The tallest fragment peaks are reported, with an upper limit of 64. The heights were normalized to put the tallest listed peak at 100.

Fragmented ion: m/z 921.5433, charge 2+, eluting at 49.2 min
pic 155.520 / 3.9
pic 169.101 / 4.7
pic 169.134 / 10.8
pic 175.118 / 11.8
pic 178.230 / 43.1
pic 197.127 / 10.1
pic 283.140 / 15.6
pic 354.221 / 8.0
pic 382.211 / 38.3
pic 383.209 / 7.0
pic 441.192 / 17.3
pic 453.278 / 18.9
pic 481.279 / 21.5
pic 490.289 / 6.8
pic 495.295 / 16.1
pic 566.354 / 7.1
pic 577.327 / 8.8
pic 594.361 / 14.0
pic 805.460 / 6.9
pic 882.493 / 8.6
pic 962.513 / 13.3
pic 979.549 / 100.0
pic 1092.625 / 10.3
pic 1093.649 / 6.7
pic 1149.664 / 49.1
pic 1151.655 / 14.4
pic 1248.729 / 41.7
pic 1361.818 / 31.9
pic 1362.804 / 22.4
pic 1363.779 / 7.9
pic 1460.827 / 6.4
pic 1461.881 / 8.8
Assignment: VPANVIVGLPPGAVFVHR
P(correct): 99%
Modifications: none | Chemical formula: C87H140N24O20 | Theoretical neutral mass: 1841.0676 Da | Bond coverage: 9 of 17 | Observed mass: 1841.072 Da | Residues the ladder does not order: V1-P2, A3-N4, P11-H17
Fragment annotation: 169.134 (a2); 175.118 (y1); 197.127 (b2); 283.140 (internal PAN); 382.211 (b4); 481.279 (b5); 495.295 (internal PANVI); 577.327 (b6-NH3); 594.361 (b6); 882.493 (y8); 962.513 (y9-NH3); 979.549 (y9); 1092.625 (y10); 1149.664 (y11); 1248.729 (y12); 1361.818 (y13)

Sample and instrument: The specimen is from Pyropia haitanensis. Experimental condition: material: thalli; treatment: desiccation to 5% relative water content. Peptides were produced with trypsin as the protease. Peptides were fragmented with HCD and the spectra were recorded on Orbitrap Fusion Lumos.